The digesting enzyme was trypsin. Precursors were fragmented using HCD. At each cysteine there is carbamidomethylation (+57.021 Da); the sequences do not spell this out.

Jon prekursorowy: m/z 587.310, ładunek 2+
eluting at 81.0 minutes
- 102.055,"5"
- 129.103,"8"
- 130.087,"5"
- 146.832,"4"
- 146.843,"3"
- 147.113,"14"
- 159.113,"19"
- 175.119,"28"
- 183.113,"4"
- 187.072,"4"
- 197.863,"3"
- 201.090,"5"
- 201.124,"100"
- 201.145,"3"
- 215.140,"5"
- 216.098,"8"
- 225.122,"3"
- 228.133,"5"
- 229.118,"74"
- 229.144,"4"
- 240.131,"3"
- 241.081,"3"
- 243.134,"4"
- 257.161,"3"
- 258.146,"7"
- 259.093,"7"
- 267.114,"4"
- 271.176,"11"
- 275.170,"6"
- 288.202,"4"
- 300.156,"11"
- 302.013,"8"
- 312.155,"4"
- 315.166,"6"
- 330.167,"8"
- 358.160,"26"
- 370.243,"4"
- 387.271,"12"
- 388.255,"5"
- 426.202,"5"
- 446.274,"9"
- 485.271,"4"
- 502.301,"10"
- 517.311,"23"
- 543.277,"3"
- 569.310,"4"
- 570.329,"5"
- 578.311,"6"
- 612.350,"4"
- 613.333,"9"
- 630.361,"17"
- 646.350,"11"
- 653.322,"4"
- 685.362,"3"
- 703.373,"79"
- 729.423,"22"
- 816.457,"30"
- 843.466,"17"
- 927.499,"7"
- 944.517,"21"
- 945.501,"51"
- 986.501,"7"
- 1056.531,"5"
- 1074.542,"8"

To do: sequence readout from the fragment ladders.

The precursor ion at m/z 587.310 carries charge 2+, so its neutral mass is 1172.605 Da.

From the C-terminus, the y series, with water plus one proton (19.018) as its origin:
y1 175.119: +156.101 = R
y2 288.202: +113.083 = L/I
y4 446.274: +158.072 = a gap (could be A + S, or G + T, in either order)
y5 517.311: +71.037 = A
y6 646.350: +129.039 = E
y7 703.373: +57.023 = G
y8 816.457: +113.084 = L/I
y9 945.501: +129.044 = E
y10 1074.542: +129.041 = E
Delta mass, final y ion to intact peptide (MH+): 99.07 = V

b series, N-terminal end first, starting from the mass of a proton (1.007):
b2 229.118: +228.111 = a gap (could be D + L/I, or E + V, or M + P, in either order)
b3 358.160: +129.042 = E

So far the sequence reads VEELGEA<158.072>LR, with masses in place of the unread parts. Read L as L or I.

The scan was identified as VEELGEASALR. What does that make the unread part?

Gap 158.072 -> SA (158.069)
Calculated mass 1172.604 Da; observed 1172.605 Da.

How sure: confident, 99%
Annotation:
- 201.124: a2+
- 703.373: y7+
- 229.118: b2+
- 945.501: y9+
- 816.457: y8+
- 175.119: y1+
- 358.160: b3+
- 517.311: y5+
- 300.156: internal ELG
- 271.176: y2-NH3+
- 646.350: y6+
- 446.274: y4+
- 1074.542: y10+
- 330.167: a3+
- 259.093: internal EE
- 927.499: y9-H2O+
- 315.166: y6-NH3++
- 578.311: p-H2O++
- 102.055: imm(E)
- 215.140: internal EL-CO
- 1056.531: y10-H2O+
- 187.072: internal GE
- 288.202: y2+
- 243.134: internal EL
- 685.362: y7-H2O+
- 241.081: internal EE-H2O
- 225.122: internal EL-H2O